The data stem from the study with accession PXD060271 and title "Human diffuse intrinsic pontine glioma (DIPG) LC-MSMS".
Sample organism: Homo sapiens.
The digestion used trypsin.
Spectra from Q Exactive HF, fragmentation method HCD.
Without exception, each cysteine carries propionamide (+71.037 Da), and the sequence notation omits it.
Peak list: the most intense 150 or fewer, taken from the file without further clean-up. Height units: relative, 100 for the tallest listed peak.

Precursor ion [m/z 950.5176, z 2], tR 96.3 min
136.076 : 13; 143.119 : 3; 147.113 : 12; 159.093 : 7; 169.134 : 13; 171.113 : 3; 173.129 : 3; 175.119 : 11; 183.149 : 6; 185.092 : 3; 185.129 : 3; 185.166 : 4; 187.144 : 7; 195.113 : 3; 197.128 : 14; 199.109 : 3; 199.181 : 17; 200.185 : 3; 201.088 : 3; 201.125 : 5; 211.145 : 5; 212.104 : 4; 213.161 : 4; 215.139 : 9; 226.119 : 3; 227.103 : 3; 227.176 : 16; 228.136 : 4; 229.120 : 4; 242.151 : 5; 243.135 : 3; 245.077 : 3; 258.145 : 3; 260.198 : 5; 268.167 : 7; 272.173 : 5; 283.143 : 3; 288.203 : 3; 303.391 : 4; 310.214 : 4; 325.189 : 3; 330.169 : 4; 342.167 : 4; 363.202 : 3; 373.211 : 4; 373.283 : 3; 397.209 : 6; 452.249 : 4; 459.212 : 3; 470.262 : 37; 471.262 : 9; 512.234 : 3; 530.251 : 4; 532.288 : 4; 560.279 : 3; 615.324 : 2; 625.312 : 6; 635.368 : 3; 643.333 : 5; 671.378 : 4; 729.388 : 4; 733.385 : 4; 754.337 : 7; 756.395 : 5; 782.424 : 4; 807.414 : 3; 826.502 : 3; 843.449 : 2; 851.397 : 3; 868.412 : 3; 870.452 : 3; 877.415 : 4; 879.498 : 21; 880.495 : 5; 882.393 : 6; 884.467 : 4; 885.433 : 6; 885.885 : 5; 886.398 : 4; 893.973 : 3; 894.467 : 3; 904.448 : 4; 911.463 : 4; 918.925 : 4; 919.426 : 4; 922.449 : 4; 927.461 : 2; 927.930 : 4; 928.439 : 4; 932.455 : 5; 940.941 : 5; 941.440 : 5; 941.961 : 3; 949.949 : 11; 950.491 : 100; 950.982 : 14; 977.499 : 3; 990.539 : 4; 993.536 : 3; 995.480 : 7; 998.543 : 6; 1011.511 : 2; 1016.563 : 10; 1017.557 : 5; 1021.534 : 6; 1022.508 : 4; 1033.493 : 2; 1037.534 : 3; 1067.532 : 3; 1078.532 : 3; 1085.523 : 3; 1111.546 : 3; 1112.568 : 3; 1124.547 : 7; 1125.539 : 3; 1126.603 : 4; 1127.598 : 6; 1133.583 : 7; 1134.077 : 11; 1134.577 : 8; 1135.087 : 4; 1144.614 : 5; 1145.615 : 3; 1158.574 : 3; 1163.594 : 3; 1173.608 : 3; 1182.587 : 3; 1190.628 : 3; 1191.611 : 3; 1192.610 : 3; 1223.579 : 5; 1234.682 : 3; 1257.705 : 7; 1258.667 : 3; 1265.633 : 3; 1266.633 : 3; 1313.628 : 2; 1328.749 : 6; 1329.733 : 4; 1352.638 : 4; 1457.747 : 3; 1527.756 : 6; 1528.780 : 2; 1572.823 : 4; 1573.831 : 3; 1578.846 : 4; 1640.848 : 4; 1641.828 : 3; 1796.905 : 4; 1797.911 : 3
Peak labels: y1+ = 147.113; a2+ = 187.144; b2-H2O+ = 197.128; b2+ = 215.139; y2+ = 260.198; b3-H2O+ = 310.214; TLD internal = 330.169; y3+ = 373.283; TLDE internal = 459.212; b6-H2O+ = 625.312; y5+ = 635.368; b6+ = 643.333; y12++ = 729.388; y14++ = 843.449; y7+ = 879.498; y7+ M+1 = 880.495; b8+ = 884.467; y15++ = 893.973; y15++ M+1 = 894.467; a9+ = 993.536; y8-H2O+ = 998.543; y8+ = 1016.563; b9+ = 1021.534; y9-H2O+ = 1126.603; y9-NH3+ = 1127.598; y9+ = 1144.614; y9+ M+1 = 1145.615; y10+ = 1257.705; b11+ = 1265.633; b11+ M+1 = 1266.633; y11+ = 1328.749; b13+ = 1527.756; y13+ = 1572.823; y13+ M+1 = 1573.831; b14+ = 1640.848
Best candidate: ITLDEALQHPFFDLLK - 0.99
Mods: none; Monoisotopic mass: 1899.0142 Da; Explained intensity: 23%; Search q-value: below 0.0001; Source protein: Dual specificity protein kinase CLK4 (CLK4, Q9HAZ1); Observed mass: 1899.021 Da; Order not shown by the fragments: P10-F11, F12-D13